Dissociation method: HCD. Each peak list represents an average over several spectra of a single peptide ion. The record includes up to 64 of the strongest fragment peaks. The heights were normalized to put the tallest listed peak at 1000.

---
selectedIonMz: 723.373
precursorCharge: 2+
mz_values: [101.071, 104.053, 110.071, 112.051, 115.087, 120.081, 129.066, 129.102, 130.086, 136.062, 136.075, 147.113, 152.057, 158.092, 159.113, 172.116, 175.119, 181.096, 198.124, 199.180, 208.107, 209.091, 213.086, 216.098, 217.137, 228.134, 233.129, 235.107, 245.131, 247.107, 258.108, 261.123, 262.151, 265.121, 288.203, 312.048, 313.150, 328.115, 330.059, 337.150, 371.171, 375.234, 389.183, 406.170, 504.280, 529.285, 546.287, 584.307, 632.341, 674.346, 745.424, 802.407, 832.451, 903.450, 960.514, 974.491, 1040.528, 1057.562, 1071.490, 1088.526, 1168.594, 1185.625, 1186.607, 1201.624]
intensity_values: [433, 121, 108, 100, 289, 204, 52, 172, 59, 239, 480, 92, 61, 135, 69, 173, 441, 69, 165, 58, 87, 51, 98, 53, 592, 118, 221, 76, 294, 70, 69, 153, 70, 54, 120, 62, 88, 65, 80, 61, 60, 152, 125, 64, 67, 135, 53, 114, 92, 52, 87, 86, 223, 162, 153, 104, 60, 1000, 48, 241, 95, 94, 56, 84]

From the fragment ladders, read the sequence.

Neutral precursor mass: 1444.731 Da, from m/z 723.373 at charge 2+.

y ions: C-terminus first, starting mass water plus a proton (19.018):
y1 175.119: +156.101 = R
y2 262.151: +87.032 = S
y3 375.234: +113.083 = L/I
y4 504.280: +129.046 = E
y5 632.341: +128.061 = Q
y6 745.424: +113.083 = L/I
y7 832.451: +87.027 = S
y8 960.514: +128.063 = Q
y9 1057.562: +97.048 = P
y10 1185.625: +128.063 = Q
Subtract the last y ion from the whole peptide (MH+): 260.11 = a gap, perhaps L/I + M(+15.99), or P + Y

b ions in order from the N-terminus, measured from a proton (1.007):
b2 261.123: +260.116 = a gap, perhaps L/I + M(+15.99), or P + Y
b3 389.183: +128.060 = Q

Reading, N- to C-terminus: <gap 260.116>QPQSLQELSR (unresolved stretches are given as masses). Any L could be I.

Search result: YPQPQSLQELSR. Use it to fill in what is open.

YP accounts for the 260.116 gap (calc. 260.116).
The peptide's calculated mass is 1444.731 Da.

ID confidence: 0.99
Identified fragments: 101.071 (imm. Q), 136.075 (imm. Y), 158.092 (y1-NH3), 175.119 (y1), 216.098 (int QS), 233.129 (a2), 258.108 (int QE), 261.123 (b2), 262.151 (y2), 313.150 (int PQS), 371.171 (b3-H2O), 375.234 (y3), 389.183 (b3), 504.280 (y4), 529.285 (y9^2), 584.307 (y10-H2O^2), 632.341 (y5), 745.424 (y6), 832.451 (y7), 960.514 (y8), 1040.528 (y9-NH3), 1057.562 (y9), 1168.594 (y10-NH3), 1185.625 (y10)